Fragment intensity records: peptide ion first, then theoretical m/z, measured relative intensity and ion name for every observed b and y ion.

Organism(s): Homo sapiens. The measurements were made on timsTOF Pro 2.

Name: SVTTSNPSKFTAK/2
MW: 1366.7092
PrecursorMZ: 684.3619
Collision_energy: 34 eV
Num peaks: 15
389.203 390 b_4
466.266 250 y_4
590.278 320 b_6
594.361 414 y_5
681.393 180 y_6
687.331 234 b_7
778.446 515 y_7
892.489 172 y_8
902.458 375 b_9
979.521 999 y_9
1049.526 297 b_10
1080.568 343 y_10
1150.574 312 b_11
1181.616 429 y_11
1221.611 336 b_12

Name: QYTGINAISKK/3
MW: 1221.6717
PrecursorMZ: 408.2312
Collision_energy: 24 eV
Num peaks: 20
273.684 284 y_5(2+)
330.706 519 y_6(2+)
362.240 397 y_3
387.248 397 y_7(2+)
393.177 583 b_3
415.758 485 y_8(2+)
450.198 260 b_4
466.282 710 y_9(2+)
475.324 881 y_4
538.790 289 b_10(2+)
546.361 401 y_5
547.814 284 y_10(2+)
563.282 313 b_5
660.404 999 y_6
677.325 235 b_6
748.362 220 b_7
773.488 289 y_7
830.509 387 y_8
931.557 196 y_9
948.479 284 b_9

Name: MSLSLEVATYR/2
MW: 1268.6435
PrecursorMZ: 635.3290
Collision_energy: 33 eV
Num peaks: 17
219.080 283 b_2
332.164 263 b_3
338.182 237 y_2
419.196 164 b_4
439.230 327 y_3
510.267 645 y_4
532.280 207 b_5
609.336 435 y_5
661.323 380 b_6
738.378 999 y_6
760.391 158 b_7
831.428 169 b_8
851.462 312 y_7
938.494 689 y_8
1051.578 310 y_9
1095.539 58 b_10
1138.610 362 y_10

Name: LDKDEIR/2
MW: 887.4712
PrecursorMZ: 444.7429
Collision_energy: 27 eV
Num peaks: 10
229.118 27 b_2
288.203 124 y_2
357.213 44 b_3
417.246 206 y_3
472.240 37 b_4
532.273 999 y_4
601.283 70 b_5
660.367 609 y_5
714.367 13 b_6
775.394 886 y_6

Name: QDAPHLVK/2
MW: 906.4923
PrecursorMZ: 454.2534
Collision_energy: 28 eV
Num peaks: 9
246.181 136 y_2
359.265 826 y_3
496.324 395 y_4
549.242 679 b_5
593.377 999 y_5
662.326 592 b_6
664.414 654 y_6
761.394 752 b_7
779.441 469 y_7

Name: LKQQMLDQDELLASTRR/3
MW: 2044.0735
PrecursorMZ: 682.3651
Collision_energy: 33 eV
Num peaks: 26
242.186 285 b_2
331.220 106 y_2
352.214 87 y_6(2+)
370.245 413 b_3
432.268 71 y_3
473.277 139 y_8(2+)
519.300 98 y_4
590.337 83 y_5
594.820 145 y_10(2+)
629.344 23 b_5
652.334 58 y_11(2+)
703.421 125 y_6
708.876 201 y_12(2+)
742.428 93 b_6
774.396 326 y_13(2+)
807.414 93 b_14(2+)
816.505 50 y_7
838.425 312 y_14(2+)
857.455 19 b_7
902.455 999 y_15(2+)
935.988 127 b_16(2+)
945.548 120 y_8
966.502 120 y_16(2+)
1100.541 21 b_9
1188.633 46 y_10
1229.583 106 b_10

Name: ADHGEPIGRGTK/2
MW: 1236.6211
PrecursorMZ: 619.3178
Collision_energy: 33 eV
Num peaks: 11
324.130 576 b_3
381.152 527 b_4
510.194 360 b_5
518.305 104 y_5
720.331 440 b_7
728.441 999 y_7
777.353 368 b_8
857.484 192 y_8
914.505 751 y_9
1051.564 376 y_10
1091.523 400 b_11

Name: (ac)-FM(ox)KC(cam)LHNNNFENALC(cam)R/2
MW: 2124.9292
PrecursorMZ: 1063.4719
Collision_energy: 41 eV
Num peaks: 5
909.425 999 y_7
989.433 763 b_7
1023.468 597 y_8
1103.476 819 b_8
1137.511 527 y_9

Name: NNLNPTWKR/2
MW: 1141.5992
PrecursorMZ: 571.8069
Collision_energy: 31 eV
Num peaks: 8
303.214 456 y_2
342.177 760 b_3
456.220 340 b_4
489.293 166 y_3
687.394 528 y_5
801.437 999 y_6
840.400 268 b_7
914.521 268 y_7

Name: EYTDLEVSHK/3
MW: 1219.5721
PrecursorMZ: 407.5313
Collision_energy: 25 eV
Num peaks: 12
284.172 581 y_2
300.161 472 y_5(2+)
371.204 509 y_3
414.217 736 y_7(2+)
464.740 881 y_8(2+)
470.272 908 y_4
546.272 409 y_9(2+)
599.315 899 y_5
622.272 418 b_5
712.399 999 y_6
827.426 690 y_7
928.473 436 y_8

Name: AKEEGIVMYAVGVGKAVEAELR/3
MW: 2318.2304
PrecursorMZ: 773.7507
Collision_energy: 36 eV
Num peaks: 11
458.267 517 y_8(2+)
515.246 707 b_5
614.356 887 y_12(2+)
628.330 999 b_6
727.398 460 b_7
796.927 842 y_15(2+)
846.461 640 y_16(2+)
903.003 561 y_17(2+)
931.514 112 y_18(2+)
1016.525 460 b_20(2+)
1404.719 427 b_14

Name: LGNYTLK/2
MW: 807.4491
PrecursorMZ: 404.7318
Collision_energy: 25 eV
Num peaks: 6
361.245 310 y_3
524.308 346 y_4
549.267 191 b_5
638.351 302 y_5
662.351 119 b_6
695.372 999 y_6

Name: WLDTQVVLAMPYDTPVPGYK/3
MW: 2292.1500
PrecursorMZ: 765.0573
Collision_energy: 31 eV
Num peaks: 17
381.213 956 y_7(2+)
464.250 999 y_4
568.785 792 y_10(2+)
634.305 637 y_11(2+)
644.304 603 b_5
660.372 482 y_6
726.366 568 y_13(2+)
743.372 224 b_6
761.419 568 y_7
825.434 336 y_15(2+)
842.441 413 b_7
876.446 103 y_8
955.525 474 b_8
1026.562 370 b_9
1039.510 215 y_9
1136.562 870 y_10
1157.602 362 b_10